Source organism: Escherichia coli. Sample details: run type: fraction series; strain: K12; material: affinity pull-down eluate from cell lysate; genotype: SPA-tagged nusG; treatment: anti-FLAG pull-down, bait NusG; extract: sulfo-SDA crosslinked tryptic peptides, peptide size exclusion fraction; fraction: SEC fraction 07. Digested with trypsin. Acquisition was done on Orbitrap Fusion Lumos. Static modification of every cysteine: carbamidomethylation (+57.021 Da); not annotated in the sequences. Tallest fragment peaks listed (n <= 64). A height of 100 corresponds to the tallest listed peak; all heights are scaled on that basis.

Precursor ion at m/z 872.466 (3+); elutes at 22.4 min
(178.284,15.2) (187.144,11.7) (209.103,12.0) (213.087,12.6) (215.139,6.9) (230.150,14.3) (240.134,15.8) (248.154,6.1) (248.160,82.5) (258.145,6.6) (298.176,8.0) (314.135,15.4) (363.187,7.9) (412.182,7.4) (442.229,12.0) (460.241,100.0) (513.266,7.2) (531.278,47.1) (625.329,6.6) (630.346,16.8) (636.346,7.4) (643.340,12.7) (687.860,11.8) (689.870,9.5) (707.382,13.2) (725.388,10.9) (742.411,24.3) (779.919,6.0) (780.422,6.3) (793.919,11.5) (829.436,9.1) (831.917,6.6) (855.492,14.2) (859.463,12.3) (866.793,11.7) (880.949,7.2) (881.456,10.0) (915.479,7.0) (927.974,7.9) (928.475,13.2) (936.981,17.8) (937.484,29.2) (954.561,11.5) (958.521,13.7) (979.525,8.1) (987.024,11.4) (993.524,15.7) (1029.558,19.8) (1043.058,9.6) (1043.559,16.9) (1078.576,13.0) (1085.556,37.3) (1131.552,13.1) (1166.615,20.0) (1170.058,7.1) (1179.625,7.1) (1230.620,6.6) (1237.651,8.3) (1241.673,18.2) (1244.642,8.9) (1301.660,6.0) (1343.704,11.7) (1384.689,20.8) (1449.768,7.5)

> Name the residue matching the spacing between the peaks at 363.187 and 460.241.
A residue mass of 97.053, that of proline (P), matches the observed gap of 97.054.

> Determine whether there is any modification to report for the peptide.
No, there is none to report.

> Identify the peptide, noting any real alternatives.
KEGNTLVIVTADHAHASQIVAPDTK (0.99)

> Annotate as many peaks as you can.
187.144: int(TL-CO), 209.103: int(HA), 213.087: int(PD), 215.139: int(TL), 230.150: a2, 240.134: b2-H2O, 248.160: y2, 258.145: b2, 314.135: int(PDT), 363.187: y3, 412.182: b4-NH3, 442.229: y4-H2O, 460.241: y4, 513.266: y5-H2O, 531.278: y5, 625.329: b6-H2O, 630.346: y6, 643.340: b6, 687.860: y13(2+), 689.870: b13(2+), 725.388: b14(2+), 742.411: b7, 793.919: b15(2+), 829.436: b16(2+), 855.492: b8, 866.793: precursor-NH3(3+), 880.949: y17(2+), 881.456: y17(2+) isotope, 927.974: b18-H2O(2+), 928.475: b18-NH3(2+), 936.981: b18(2+), 937.484: y18(2+), 954.561: b9, 958.521: y9, 987.024: y19(2+), 993.524: b19(2+), 1029.558: y10, 1043.058: b20(2+), 1043.559: y20(2+), 1078.576: b21(2+), 1166.615: y11, 1179.625: y23(2+), 1237.651: y12, 1241.673: b12, 1449.768: b14

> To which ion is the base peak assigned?
Identity of m/z 460.241: y4 - the last 4 residues (PDTK), charge 1+.

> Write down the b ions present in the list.
b2, b6, b7, b8, b9, b12, b13, b14, b15, b16, b18, b19, b20 and b21.